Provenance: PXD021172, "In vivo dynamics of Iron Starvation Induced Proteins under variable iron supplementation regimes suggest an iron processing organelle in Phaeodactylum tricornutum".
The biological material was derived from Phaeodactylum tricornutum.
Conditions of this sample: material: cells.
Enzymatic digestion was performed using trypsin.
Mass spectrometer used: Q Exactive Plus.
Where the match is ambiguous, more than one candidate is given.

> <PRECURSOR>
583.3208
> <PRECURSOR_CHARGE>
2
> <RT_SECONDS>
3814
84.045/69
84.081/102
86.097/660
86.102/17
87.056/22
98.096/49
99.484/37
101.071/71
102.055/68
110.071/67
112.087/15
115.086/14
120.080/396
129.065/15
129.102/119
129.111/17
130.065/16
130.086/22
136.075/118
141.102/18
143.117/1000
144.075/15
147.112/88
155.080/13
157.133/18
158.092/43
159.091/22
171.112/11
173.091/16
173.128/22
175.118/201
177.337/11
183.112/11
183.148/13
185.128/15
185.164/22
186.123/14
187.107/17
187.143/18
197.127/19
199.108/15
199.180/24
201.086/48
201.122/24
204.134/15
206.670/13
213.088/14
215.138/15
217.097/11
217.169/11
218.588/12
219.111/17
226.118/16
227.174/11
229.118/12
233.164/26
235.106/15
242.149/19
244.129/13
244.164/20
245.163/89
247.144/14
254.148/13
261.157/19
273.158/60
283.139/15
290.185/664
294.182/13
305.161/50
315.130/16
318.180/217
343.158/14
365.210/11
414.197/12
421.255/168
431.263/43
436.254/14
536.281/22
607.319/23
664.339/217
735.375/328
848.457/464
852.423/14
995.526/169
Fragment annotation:
175.118  y1
421.255  y3
536.281  y4
607.319  y5
664.339  y6
735.375  y7
848.457  y8
995.526  y9
171.112  b1
318.180  b2
431.263  b3
158.092  y1-NH3
305.161  y2-NH3
143.117  a1
290.185  a2
101.071  int. AG-CO
129.065  int. AG
157.133  int. LA-CO
185.128  int. LA
233.164  int. FL-CO
242.149  int. LAG
247.144  int. VF
261.157  int. FL
315.130  int. AGAD
343.158  int. GADV
86.097  imm L/I
112.087  imm R-NH3
120.080  imm F
Call: [+57.0215]-LFLAGADVFR
Reliability: fairly high
Mods: carbamidomethylation on the N-terminus; Formula: C55H84N14O14; Calculated monoisotopic mass: 1164.6291 Da; Matched intensity: 75%; Bond coverage: 8 of 9; Order not fixed by the main ion series: V8-F9